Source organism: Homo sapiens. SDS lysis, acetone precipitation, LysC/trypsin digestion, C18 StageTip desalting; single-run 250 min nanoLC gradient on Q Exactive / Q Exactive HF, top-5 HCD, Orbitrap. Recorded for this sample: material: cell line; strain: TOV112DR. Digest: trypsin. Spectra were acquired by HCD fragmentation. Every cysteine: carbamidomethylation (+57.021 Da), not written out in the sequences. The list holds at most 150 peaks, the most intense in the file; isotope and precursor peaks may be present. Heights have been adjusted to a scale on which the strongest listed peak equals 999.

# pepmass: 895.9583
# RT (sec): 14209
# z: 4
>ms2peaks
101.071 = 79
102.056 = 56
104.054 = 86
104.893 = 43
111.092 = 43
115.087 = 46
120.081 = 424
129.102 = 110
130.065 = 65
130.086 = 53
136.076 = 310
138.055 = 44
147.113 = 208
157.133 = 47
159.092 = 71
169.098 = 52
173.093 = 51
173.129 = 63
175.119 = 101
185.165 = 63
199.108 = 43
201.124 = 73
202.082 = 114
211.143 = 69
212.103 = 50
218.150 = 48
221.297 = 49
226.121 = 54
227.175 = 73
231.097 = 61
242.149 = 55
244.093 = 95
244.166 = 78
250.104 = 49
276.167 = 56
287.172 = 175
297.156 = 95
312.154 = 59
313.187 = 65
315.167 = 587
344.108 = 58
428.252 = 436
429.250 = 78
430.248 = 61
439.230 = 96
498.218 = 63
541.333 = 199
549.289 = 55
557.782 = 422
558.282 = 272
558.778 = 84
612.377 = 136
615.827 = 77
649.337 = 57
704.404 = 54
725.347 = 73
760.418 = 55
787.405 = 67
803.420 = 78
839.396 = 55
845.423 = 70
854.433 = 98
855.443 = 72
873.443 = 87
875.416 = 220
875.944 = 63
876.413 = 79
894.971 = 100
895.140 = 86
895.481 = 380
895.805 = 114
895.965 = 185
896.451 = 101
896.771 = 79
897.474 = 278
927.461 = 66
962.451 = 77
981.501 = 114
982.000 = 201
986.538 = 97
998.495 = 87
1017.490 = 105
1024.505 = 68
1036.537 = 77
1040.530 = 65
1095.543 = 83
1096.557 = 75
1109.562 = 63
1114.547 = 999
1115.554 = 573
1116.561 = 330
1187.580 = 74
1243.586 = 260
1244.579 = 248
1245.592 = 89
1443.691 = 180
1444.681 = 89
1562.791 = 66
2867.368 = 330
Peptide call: NSLLIAPMPTASTAQILGNNESIEPYTSNIYTR with an M+1 precursor
Conf.: more likely than not, 80%
Peaks accounted for: 175.119 is y1, 276.167 is y2, 439.230 is y3, 854.433 is y7, 1017.490 is y8, 1114.547 is y9, 557.782 is y9²⁺, 1243.586 is y10, 1443.691 is y12, 202.082 is b2, 315.167 is b3, 428.252 is b4, 541.333 is b5, 612.377 is b6, 649.337 is y5-NH3, 297.156 is b3-H2O, 287.172 is a3, 169.098 is internal AP, 173.093 is internal TA, 173.129 is internal SL-CO, 199.108 is internal PT, 201.124 is internal SL, 227.175 is internal LL, 242.149 is internal QI, 244.093 is internal NE, 313.187 is internal AQI, 101.071 is Q immonium, 102.056 is E immonium, 104.054 is M immonium, 136.076 is Y immonium, 558.282 is y9²⁺ M+1, 855.443 is y7 M+1, 1115.554 is y9 M+1, 1116.561 is y9 M+2, 1244.579 is y10 M+1, 1245.592 is y10 M+2